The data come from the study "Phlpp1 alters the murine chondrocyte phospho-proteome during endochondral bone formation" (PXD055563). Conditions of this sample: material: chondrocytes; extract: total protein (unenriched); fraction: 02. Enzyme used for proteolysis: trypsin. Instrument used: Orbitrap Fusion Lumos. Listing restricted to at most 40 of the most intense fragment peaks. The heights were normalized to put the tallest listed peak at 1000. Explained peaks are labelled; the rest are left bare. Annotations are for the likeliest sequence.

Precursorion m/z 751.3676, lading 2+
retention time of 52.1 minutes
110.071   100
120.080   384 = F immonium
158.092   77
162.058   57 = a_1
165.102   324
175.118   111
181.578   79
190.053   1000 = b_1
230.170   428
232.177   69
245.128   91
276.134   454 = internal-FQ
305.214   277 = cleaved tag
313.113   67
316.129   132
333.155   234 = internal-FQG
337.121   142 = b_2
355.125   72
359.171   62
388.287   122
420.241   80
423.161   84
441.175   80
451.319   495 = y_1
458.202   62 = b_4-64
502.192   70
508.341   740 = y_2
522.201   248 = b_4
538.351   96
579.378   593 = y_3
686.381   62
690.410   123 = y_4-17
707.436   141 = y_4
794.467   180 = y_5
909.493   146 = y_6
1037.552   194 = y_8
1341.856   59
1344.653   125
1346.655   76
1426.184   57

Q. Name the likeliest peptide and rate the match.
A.
1. (ac)-M(ox)FQGADSQAGK(tmtpro) [0.99]

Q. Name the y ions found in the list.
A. y1, y2, y3, y4, y5, y6 and y8.

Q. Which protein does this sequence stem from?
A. Jupiter microtubule associated homolog 2 (Jpt2, Q6PGH2), residues 1 to 11.